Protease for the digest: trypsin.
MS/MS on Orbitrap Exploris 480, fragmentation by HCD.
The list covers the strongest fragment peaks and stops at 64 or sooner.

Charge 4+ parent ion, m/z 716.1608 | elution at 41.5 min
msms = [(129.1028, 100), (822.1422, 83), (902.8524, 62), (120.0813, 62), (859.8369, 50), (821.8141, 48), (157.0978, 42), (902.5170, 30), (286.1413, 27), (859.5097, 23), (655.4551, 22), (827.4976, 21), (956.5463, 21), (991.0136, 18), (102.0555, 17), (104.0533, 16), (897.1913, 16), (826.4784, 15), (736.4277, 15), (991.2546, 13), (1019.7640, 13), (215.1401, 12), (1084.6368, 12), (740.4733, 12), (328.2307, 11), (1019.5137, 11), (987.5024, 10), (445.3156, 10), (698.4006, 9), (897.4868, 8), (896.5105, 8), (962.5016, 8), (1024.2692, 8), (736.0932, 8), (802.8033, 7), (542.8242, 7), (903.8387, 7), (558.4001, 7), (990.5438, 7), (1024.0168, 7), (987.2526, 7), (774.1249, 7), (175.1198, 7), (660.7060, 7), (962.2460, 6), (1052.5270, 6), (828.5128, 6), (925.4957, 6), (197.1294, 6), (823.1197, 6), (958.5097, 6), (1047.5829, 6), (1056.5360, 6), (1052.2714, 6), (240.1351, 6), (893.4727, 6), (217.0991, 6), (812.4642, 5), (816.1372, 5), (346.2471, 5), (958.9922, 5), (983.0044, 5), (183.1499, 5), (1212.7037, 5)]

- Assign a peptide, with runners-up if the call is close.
  * GVEIGSLLLGRDPATGLQKESPLELLR: 0.99

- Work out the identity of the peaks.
    175.1198 y1 +R
  740.4733 y6
  827.4976 y7 +S
  956.5463 y8 +E
  1084.6368 y9 +K
  542.8242 y9(2+)
  1212.7037 y10 +Q
  826.4784 y15(2+)
  990.5438 y18(2+) +GRD
  660.7060 y18(3+)
  698.4006 y19(3+) +L
  736.0932 y20(3+) +L
  802.8033 y22(3+) +SL
  821.8141 y23(3+) +G
  859.5097 y24(3+) +I
  902.5170 y25(3+) +E
  157.0978 b2 +GV
  286.1413 b3 +E
  896.5105 b26(3+)
  129.1028 a2
  102.0555 imm. E
  736.4277 y20(3+) 13C
  822.1422 y23(3+) 13C
  859.8369 y24(3+) 13C
  902.8524 y25(3+) 13C

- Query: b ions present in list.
  b2, b3 and b26.